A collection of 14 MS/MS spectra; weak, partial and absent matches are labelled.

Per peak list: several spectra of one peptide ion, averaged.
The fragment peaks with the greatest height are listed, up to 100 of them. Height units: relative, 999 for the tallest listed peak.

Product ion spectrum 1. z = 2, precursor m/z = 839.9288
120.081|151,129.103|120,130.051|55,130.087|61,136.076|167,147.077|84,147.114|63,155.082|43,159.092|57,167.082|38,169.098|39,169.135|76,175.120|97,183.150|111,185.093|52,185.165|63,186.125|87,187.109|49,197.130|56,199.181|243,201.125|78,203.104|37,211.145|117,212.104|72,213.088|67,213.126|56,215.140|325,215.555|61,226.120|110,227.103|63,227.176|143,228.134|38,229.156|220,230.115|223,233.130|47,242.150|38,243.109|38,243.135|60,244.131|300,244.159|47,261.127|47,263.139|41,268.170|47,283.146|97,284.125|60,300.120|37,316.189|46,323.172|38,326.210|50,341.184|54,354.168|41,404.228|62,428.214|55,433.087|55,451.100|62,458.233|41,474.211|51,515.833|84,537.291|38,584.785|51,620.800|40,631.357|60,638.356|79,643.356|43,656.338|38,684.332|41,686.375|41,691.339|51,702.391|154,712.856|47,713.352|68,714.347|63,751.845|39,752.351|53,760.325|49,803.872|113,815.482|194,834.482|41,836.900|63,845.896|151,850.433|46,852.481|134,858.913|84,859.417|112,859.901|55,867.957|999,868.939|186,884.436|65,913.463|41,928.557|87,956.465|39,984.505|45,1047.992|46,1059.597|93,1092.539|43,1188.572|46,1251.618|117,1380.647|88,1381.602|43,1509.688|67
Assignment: LIEEC[Dioxidation]MILANISAAR (prob. 85%)
Chemical formula: C70H123N19O24S2
Intensity explained: 13%
Ion assignments:
ion	m/z
a2	199.181
y8	815.482
y7	702.391
b2	227.176
y1	175.120
y10	1059.597
y9	928.557
y4	404.228
y6	631.357

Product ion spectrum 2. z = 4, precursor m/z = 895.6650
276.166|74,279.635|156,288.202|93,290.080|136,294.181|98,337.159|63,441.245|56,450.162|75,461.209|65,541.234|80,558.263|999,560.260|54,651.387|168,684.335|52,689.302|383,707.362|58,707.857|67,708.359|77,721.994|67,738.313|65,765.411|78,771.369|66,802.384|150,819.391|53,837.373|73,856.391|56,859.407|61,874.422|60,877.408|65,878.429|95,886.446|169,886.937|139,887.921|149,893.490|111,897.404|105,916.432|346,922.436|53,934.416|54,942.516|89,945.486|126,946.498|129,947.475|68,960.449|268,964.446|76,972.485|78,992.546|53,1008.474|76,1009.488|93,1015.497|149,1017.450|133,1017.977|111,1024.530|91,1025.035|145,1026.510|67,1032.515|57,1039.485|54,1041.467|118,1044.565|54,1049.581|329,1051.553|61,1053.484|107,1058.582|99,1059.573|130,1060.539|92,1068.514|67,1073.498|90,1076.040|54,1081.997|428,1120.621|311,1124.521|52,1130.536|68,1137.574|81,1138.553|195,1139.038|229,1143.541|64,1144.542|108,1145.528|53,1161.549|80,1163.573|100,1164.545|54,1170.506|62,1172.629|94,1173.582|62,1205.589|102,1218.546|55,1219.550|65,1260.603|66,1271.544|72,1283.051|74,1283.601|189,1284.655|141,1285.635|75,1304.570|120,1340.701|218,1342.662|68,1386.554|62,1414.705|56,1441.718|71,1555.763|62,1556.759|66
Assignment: [Propionamide]-HQALYTHHLLESTDSDWGIC[Carbamidomethyl]EVNLMPGNDR (prob. 99%)
Chemical formula: C153H231N45O51S2
Intensity explained: 40%
Ion assignments:
ion	m/z
y5	558.263
b18²⁺	1081.997
y6	689.302
y8	916.432
b16²⁺	960.449
b19²⁺ M+1	1139.038
b19²⁺	1138.553
y5²⁺	279.635
y7	802.384
y9	1015.497
y11	1304.570
y10	1144.542
b17²⁺	1053.484
b18-NH3²⁺	1073.498
y5-NH3	541.234
b11²⁺ M+1	708.359
b24³⁺	964.446
b21²⁺	1283.051
b11²⁺	707.857
y4	461.209
b2	337.159
b14²⁺	859.407
b11	1414.705
b20²⁺	1218.546
b7	922.436
y10 M+1	1145.528
y29³⁺	1124.521
b5	684.335

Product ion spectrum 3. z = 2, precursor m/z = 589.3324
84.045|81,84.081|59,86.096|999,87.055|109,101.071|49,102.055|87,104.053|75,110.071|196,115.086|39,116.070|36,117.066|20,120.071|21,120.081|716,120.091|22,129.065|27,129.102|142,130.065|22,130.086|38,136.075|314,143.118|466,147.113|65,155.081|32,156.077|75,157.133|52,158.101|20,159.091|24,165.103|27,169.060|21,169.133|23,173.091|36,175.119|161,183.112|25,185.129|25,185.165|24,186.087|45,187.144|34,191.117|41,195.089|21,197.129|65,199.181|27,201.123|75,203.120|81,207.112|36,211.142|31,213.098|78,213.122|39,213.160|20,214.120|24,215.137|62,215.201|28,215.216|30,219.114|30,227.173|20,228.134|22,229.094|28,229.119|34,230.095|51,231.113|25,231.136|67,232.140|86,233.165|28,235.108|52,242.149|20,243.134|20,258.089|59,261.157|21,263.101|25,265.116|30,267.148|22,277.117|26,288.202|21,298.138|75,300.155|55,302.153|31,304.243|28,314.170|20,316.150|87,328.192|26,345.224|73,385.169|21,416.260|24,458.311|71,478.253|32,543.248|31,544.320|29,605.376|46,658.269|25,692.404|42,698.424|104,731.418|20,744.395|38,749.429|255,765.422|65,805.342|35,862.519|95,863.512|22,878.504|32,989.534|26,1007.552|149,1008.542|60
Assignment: AVE[Oxidation]IGSFLLGR (prob. 99%)
Chemical formula: C53H88N14O16
Intensity explained: 51%
Ion assignments:
ion	m/z
imm(L/I)	86.096
imm(F)	120.081
a2	143.118
y7	749.429
y1	175.119
y9	1007.552
y8	862.519
b3	316.150
y2	232.140
b3-H2O	298.138
y3	345.224
y4	458.311
y9 M+1	1008.542
int(SF)	235.108
y5	605.376
y6	692.404
int(SF-CO)	207.112
int(FL-CO)	233.165
int(LL-CO)	199.181
y9-H2O	989.534
y8 M+1	863.512
int(FL)	261.157
y7-H2O	731.418
int(LL)	227.173

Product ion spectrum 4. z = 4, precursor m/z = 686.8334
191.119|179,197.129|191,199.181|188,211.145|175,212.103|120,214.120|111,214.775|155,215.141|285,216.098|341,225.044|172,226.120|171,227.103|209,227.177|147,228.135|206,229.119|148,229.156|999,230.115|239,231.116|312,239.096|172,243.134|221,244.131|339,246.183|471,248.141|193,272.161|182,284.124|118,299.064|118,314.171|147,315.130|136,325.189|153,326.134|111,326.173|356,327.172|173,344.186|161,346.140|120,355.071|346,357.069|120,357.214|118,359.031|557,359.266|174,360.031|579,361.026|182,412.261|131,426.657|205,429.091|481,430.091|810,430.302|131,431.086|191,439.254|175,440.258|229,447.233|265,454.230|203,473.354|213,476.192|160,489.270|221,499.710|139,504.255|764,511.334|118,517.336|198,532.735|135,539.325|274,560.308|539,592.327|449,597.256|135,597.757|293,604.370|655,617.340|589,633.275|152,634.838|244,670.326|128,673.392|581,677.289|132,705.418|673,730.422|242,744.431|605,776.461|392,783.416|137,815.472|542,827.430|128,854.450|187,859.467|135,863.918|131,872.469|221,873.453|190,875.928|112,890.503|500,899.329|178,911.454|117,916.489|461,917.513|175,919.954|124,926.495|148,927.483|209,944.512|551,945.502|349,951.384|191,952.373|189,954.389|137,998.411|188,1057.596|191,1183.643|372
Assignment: QFSSCVLIEC[Carbamidomethyl]GDSLDSINATSSAIVK (prob. 90%)
Chemical formula: C115H190N30O43S2
Intensity explained: 17%
Ion assignments:
ion	m/z
y2-NH3	229.156
y7	705.418
y6	604.370
y9	890.503
y2	246.183
y8	776.461
y5	517.336
a2	248.141
y3	359.266
y4	430.302
b3-NH3	346.140

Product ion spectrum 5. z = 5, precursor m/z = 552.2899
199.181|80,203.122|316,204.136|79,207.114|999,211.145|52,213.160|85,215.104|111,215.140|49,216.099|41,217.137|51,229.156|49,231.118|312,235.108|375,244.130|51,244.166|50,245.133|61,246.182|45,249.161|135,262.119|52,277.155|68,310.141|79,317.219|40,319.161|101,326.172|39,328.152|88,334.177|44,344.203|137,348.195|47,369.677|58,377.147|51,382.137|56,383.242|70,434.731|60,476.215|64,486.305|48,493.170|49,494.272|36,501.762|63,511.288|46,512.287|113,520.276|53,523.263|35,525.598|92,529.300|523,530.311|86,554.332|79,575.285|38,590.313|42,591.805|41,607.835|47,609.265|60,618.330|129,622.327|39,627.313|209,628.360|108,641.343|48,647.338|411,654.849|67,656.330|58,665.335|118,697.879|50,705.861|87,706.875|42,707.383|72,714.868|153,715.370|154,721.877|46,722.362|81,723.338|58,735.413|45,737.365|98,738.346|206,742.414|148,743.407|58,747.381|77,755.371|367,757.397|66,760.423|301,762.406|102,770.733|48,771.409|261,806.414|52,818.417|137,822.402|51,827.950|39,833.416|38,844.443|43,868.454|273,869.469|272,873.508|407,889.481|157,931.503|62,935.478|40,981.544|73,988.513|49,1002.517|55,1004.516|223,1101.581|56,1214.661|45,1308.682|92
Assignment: AYIVSQ[Deamidated]GHLIAHGTPTEILQDEHVK (prob. 90%)
Chemical formula: C123H193N33O39
Intensity explained: 33%
Ion assignments:
ion	m/z
a2	207.114
b2	235.108
y6	755.371
y7	868.454
y7 M+1	869.469
y5	627.313
y6-NH3	738.346
y4	512.287
y6-H2O	737.365
y11	1308.682
int(PTE)	328.152
int(PTE-H2O)	310.141
y8	981.544
y3	383.242
y11²⁺	654.849
y7²⁺	434.731
y6-NH3²⁺	369.677
int(DEH)	382.137
y2-NH3	229.156
b3	348.195
y2	246.182
y4-H2O	494.272

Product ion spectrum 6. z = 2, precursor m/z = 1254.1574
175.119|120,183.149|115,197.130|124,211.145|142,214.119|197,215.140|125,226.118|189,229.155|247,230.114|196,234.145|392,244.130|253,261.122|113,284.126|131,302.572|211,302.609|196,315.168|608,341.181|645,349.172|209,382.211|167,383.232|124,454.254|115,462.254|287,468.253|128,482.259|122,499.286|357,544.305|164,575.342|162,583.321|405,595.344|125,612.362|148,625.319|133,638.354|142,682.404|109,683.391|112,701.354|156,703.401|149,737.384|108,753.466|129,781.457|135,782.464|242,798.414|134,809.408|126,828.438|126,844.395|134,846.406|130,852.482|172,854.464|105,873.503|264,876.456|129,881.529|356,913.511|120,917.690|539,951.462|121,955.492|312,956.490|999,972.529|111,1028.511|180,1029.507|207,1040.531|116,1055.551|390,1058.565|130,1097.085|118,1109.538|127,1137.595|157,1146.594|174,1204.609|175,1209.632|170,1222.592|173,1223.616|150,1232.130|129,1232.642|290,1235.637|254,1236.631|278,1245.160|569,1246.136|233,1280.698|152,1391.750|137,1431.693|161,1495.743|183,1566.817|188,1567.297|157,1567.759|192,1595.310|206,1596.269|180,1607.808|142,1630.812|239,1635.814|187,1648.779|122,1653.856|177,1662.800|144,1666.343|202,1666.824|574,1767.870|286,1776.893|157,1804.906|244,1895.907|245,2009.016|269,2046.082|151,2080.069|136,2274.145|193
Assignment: TNVLALQNSASGAATNVGIQILDSK and a sodium ion in place of a proton (+21.982 Da), position not fixed by the fragments (prob. 99%)
Ion assignments:
ion	m/z
b3	315.168
prec-H2O²⁺	1245.160
y2	234.145
b5	499.286
y18	1767.870
y20	2009.016
int(AAT)	244.130
y19	1895.907
b23	2274.145
int(AAT-H2O)	226.118
y16	1566.817
y17-H2O	1635.814
y15	1495.743
y17	1653.856
y23²⁺	1146.594
y11	1209.632
y23-H2O²⁺	1137.595
y12	1280.698
b6	612.362
y14-NH3	1391.750
y21	2080.069
b6-NH3	595.344
b5-NH3	482.259
y22²⁺	1097.085
y21²⁺	1040.531
b8	854.464

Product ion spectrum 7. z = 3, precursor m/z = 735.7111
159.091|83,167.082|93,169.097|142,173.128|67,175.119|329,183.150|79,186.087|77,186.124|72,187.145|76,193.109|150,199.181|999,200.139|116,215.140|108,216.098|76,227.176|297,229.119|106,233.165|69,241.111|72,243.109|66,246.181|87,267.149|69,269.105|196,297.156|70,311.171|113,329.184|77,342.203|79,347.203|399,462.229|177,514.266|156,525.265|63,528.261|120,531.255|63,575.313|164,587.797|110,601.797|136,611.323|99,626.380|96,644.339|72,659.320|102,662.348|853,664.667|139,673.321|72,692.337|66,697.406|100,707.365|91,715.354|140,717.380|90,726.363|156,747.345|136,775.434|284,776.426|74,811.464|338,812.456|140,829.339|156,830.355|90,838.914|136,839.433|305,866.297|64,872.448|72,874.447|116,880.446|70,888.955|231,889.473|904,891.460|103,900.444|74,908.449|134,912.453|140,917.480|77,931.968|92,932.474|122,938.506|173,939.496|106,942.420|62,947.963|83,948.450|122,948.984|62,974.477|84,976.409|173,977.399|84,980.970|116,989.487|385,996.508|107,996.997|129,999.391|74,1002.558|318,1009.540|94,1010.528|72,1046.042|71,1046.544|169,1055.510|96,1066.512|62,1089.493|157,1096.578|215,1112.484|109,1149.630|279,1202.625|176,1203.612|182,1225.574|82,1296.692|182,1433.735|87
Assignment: LLDDGKEHF[Deamidated]FINISLDTAR (prob. 99%)
Chemical formula: C99H153N25O32
Intensity explained: 39%
Ion assignments:
ion	m/z
a2	199.181
y8	889.473
y6	662.348
y3	347.203
y1	175.119
y9	1002.558
b2	227.176
y7	775.434
y10	1149.630
y4	462.229
y5	575.313
b8	908.449
y16²⁺	932.474
y17-H2O²⁺	980.970
int(LD)	229.119
b3	342.203
y7 M+1	776.426
y6-H2O	644.339
b15²⁺	872.448
int(GK)	186.124
a8	880.446

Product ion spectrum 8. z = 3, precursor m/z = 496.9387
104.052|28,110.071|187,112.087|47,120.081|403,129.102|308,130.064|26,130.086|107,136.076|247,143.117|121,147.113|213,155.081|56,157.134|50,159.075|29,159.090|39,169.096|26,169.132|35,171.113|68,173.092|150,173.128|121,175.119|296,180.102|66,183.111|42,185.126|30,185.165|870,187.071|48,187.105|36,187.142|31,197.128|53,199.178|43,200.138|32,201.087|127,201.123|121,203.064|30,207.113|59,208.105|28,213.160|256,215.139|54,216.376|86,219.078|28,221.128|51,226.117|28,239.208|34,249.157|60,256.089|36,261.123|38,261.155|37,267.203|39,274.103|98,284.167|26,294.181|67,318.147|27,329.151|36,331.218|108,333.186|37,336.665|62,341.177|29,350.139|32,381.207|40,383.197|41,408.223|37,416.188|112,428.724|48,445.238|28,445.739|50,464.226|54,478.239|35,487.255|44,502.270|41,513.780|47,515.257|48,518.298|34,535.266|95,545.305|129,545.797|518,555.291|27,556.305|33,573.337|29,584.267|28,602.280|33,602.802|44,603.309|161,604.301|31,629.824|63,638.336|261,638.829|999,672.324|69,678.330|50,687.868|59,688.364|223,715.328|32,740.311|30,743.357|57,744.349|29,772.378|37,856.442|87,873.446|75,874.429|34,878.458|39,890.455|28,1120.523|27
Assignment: LVADSITSQ[Deamidated]LERR (prob. 99%)
Chemical formula: C62H109N19O23
Intensity explained: 48%
Ion assignments:
ion	m/z
y11²⁺	638.829
a2	185.165
y9²⁺	545.797
y1	175.119
b2	213.160
y12²⁺	688.364
y10²⁺	603.309
int(SI-CO)	173.128
int(VA-CO)	143.117
int(SI)	201.123
y2	331.218
int(ADS)	274.103
y7-NH3	873.446
int(VA)	171.113
y11-H2O²⁺	629.824
int(IT)	215.139
int(IT-H2O)	197.128
y7²⁺	445.739
int(AD)	187.071
imm(R-NH3)	112.087
int(SI-H2O)	183.111
int(ADS-H2O)	256.089
int(IT-CO)	187.142
int(DS)	203.064
int(AD-CO)	159.075

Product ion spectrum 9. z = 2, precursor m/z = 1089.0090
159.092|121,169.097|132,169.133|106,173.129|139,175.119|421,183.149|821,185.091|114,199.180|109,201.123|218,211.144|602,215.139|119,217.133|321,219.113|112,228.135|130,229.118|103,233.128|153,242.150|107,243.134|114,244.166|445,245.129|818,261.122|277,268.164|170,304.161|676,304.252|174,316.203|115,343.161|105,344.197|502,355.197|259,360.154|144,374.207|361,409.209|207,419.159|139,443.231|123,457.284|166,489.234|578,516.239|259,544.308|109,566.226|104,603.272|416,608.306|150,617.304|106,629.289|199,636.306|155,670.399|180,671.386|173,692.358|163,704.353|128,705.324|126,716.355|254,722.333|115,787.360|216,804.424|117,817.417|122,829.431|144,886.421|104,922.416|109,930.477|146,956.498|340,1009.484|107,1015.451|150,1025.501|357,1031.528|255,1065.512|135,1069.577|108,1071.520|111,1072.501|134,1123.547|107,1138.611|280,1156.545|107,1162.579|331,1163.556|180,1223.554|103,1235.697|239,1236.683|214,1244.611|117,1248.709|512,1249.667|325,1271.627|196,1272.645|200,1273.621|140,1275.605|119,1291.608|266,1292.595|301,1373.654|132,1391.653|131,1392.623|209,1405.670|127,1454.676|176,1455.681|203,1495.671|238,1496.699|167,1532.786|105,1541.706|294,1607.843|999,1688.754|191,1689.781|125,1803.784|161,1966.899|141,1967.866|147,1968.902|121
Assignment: PIYDFSYEMTTLLSPDER (prob. 99%)
Chemical formula: C98H145N21O33S
Intensity explained: 36%
Ion assignments:
ion	m/z
a2	183.149
y2	304.161
b2	211.144
b4	489.234
y1	175.119
y5	603.272
b3	374.207
y10	1162.579
y11 M+1	1292.595
y13	1541.706
y11	1291.608
y4	516.239
y9	1031.528
y6	716.355
y12 M+1	1455.681
y14	1688.754
y12	1454.676
y15	1803.784
b5	636.306
b8	1015.451
a5	608.306
y8	930.477
y7	829.431
y16	1966.899
y11-H2O	1273.621
b6-H2O	705.324
y14 M+1	1689.781

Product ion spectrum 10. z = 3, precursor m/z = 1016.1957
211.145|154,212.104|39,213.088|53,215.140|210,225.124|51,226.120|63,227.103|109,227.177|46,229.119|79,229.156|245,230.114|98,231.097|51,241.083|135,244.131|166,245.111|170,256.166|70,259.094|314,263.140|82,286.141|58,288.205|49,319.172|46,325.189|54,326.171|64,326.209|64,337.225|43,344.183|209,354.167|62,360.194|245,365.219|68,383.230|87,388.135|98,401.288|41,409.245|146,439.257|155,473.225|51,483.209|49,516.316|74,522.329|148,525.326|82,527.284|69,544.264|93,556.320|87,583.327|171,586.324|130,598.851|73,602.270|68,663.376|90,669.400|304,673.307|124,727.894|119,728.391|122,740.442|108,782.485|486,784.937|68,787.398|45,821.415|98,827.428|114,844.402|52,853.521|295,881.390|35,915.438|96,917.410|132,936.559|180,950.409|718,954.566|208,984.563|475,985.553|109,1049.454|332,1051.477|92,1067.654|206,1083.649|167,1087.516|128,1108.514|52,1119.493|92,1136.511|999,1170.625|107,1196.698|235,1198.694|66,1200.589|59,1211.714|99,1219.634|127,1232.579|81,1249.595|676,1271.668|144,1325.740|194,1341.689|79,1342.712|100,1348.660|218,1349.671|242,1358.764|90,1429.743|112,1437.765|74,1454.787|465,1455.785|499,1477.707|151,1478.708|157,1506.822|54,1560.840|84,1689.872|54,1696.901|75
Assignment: LPPTLFIATLEEELEVISVCNLSGEVCK (prob. 85%); alternatively PLPTLFIATLEEELEVISVCNLSGEVCK (prob. 5%)
The peaks leave doubt about the order of one residue pair.
Chemical formula: C136H224N30O44S2
Intensity explained: 28%
Ion assignments (best match):
ion	m/z
b13 M+1	1455.785
b7	782.485
b13	1454.787
b6	669.400
b8	853.521
b11	1196.698
int(TLE)	344.183
b9	954.566
b10	1067.654
b12	1325.740
b9-H2O	936.559
b2	211.145
b5	522.329
b4	409.245
int(EEE)	388.135
int(PPTLF)	556.320
b15	1696.901
int(TLE-H2O)	326.171
int(GEV)	286.141
int(TLEE)	473.225

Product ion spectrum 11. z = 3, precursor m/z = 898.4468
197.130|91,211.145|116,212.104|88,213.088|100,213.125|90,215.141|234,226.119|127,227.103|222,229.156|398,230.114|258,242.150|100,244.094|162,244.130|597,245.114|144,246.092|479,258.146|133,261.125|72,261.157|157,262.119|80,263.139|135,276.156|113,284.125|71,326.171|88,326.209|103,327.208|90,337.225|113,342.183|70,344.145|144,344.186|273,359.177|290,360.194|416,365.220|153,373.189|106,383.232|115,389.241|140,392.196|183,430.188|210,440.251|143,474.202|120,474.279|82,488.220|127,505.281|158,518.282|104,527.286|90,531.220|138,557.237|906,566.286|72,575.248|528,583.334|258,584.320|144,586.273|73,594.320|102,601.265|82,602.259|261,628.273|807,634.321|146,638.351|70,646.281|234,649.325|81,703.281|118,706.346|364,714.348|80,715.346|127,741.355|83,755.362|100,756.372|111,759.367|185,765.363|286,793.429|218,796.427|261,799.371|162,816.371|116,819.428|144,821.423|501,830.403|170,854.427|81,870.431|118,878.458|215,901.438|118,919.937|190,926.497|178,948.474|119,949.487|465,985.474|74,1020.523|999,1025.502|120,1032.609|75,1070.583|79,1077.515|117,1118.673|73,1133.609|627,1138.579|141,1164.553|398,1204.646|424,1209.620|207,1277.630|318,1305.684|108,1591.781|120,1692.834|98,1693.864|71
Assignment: AM[Oxidation]LQDIAT[Formyl]LTGGTVISEEIGMELEK (prob. 80%); alternatively AM[Oxidation]LQDIATLT[Formyl]GGTVISEEIGMELEK (prob. 10%)
The site of the modification is ambiguous.
Ion assignments (best match):
ion	m/z
b5-H2O	557.237
b5	575.248
y10	1164.553
y6	706.346
y11	1277.630
int(T[Formyl]LT)	344.186
b7	759.367
y7	819.428
y3	389.241
y2-H2O	258.146
y15	1591.781
y8	948.474
y9	1077.515
y2	276.156
y4	518.282
y16	1692.834
int(T[Formyl]LT-H2O)	326.171
b7-H2O	741.355
y5	649.325
y16 M+1	1693.864

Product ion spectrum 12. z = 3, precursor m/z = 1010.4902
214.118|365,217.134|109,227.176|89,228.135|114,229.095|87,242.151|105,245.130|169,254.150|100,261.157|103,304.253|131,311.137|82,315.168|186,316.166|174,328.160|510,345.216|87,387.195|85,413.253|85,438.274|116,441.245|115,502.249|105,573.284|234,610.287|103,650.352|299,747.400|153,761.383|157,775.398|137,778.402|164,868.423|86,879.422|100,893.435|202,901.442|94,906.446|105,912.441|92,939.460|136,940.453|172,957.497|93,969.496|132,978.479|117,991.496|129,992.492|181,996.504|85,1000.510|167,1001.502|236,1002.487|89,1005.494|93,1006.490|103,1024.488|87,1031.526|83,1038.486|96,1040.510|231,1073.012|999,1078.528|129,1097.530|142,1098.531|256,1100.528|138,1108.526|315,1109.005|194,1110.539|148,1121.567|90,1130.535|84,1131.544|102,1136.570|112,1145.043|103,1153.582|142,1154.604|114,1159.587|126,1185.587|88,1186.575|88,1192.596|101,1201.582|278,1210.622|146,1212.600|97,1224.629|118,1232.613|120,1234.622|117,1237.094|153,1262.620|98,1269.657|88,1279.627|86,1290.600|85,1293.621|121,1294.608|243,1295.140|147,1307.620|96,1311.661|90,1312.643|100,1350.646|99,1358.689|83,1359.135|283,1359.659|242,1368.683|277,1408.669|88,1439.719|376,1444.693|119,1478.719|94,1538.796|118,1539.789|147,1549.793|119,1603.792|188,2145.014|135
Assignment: VNN[Deamidated]IGEIAAAGADM[Oxidation]FVAGSAIFDQPDYKK (prob. 95%)
Chemical formula: C134H205N33O45S
Intensity explained: 35%
Ion assignments:
ion	m/z
y13	1439.719
b2	214.118
y5	650.352
y23²⁺	1201.582
y12	1368.683
y25²⁺	1294.608
y8	1040.510
y7	893.435
int(VAGS)	315.168
y6	778.402
y6-NH3	761.383
y14 M+1	1539.789
y9	1153.582
y21-H2O²⁺	1100.528
y27³⁺	939.460
y11-H2O	1293.621
y14	1538.796
y10	1224.629
y3	438.274
y9 M+1	1154.604
int(VAG)	228.135
y9-NH3	1136.570
b6-H2O	610.287
y19-CH4SO²⁺	1006.490
y22²⁺	1145.043
y23-H2O²⁺	1192.596
y11 M+1	1312.643
y12-H2O	1350.646
y25-CH4SO²⁺	1262.620
y19²⁺	1038.486
y11	1311.661
y27²⁺	1408.669
b3-H2O	311.137

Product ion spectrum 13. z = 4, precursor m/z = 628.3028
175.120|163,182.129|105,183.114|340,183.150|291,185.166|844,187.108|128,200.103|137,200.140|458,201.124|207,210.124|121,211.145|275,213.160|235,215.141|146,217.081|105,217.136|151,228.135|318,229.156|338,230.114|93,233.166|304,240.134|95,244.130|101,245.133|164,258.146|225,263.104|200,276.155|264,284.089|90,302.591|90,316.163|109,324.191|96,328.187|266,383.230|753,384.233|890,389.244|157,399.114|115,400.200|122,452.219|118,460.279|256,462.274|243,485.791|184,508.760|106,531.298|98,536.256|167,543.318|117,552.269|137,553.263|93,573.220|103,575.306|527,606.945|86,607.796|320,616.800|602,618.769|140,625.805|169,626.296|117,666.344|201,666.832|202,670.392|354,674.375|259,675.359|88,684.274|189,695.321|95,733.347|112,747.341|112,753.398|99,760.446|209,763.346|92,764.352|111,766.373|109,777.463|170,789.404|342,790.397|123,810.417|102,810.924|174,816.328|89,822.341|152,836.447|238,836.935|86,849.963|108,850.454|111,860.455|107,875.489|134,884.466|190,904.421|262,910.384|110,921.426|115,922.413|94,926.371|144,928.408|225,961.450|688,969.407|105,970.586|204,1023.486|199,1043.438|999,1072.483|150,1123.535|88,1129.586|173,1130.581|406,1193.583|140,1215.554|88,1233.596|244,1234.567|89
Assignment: QVIDDAAAHLSEVAQ[Deamidated]GDDVDAIEK (prob. 98%)
Chemical formula: C105H168N28O43
Intensity explained: 31%
Ion assignments:
ion	m/z
y9	961.450
b12-H2O²⁺	616.800
y5	575.306
a2	200.140
y7	789.404
b2	228.135
int(VID)	328.187
y2	276.155
y8	904.421
y6	674.375
y4	460.279
b12-NH3	1233.596
y2-H2O	258.146
b13-NH3²⁺	666.832
b13-H2O²⁺	666.344
b12²⁺	625.805
y3	389.244
y10-H2O	1072.483
b11-H2O²⁺	552.269
y7 M+1	790.397
b2-H2O	210.124
b9-H2O²⁺	452.219
b8-H2O	766.373
b10-H2O²⁺	508.760
b3-NH3	324.191
y13²⁺	695.321
b5-H2O	553.263

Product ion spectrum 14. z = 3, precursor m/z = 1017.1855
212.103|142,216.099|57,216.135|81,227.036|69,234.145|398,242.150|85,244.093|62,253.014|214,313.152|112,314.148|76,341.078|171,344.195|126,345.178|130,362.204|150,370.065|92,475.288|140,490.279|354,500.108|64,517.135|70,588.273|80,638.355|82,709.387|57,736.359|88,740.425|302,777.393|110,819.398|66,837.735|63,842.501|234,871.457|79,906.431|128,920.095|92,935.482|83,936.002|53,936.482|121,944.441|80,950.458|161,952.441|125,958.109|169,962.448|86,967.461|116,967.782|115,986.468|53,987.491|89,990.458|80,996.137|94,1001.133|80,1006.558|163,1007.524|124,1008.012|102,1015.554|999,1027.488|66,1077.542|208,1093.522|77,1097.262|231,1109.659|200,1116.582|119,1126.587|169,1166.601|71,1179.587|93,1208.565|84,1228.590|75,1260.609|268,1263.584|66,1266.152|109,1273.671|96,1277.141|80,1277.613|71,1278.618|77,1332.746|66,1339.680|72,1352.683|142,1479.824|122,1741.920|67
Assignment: TQNFEVVAQYQFDFGLRPSIAYLQSK (prob. 90%)
Chemical formula: C141H209N35O41
Intensity explained: 25%
Ion assignments:
ion	m/z
y2	234.145
y13²⁺	740.425
y9	1006.558
y3	362.204
b2-H2O	212.103
y4	475.288
y3-NH3	345.178
y3-H2O	344.195
y13	1479.824
y19²⁺	1116.582
y17-H2O²⁺	1008.012
y16²⁺	935.482
y5	638.355
y2-H2O	216.135
y15²⁺	871.457
y15	1741.920
y12	1332.746
y6	709.387

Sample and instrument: The sample material stems from Escherichia coli. Ions fragmented via HCD.